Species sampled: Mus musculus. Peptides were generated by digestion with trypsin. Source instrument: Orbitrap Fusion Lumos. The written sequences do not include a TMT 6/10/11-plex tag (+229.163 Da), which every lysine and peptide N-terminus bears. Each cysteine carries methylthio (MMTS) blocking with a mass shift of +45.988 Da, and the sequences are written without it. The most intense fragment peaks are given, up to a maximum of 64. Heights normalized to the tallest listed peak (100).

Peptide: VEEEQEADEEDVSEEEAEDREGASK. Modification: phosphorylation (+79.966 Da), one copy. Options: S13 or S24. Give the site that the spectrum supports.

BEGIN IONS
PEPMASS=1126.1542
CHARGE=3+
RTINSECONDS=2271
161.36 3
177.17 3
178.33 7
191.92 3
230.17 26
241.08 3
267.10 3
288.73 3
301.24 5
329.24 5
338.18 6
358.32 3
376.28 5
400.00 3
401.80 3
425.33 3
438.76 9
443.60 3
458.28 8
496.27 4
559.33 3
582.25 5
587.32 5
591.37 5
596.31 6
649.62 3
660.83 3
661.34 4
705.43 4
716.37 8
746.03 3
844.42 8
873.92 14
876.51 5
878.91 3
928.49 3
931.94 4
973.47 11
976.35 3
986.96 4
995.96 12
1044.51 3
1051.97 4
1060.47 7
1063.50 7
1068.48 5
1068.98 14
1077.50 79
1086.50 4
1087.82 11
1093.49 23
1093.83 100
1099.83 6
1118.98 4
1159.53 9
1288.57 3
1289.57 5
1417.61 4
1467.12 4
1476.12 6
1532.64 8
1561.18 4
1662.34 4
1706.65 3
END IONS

The modification must be on S13, not on S24, to fit y6++ at 438.76, y4 at 591.37 and y6 at 876.51. Modification site S13, peptide VEEEQEADEEDVS[+79.9663]EEEAEDREGASK.

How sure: confident
Fragment assignments: 376.28 -> y1, 591.37 -> y4, 876.51 -> y6, 438.76 -> y6++, 496.27 -> y7++, 596.31 -> y9++, 660.83 -> y10++, 329.24 -> b1, 458.28 -> b2, 587.32 -> b3, 716.37 -> b4, 844.42 -> b5, 973.47 -> b6, 1044.51 -> b7, 1159.53 -> b8, 1288.57 -> b9, 1417.61 -> b10, 1532.64 -> b11, 873.92 -> y14-H3PO4++, 995.96 -> y16-H3PO4++, 1060.47 -> y17-H3PO4++, 301.24 -> a1, 559.33 -> a3, 1093.49 -> prec-H3PO4+++, 230.17 -> whole tag, 661.34 -> y10++ isotope, 1289.57 -> b9 isotope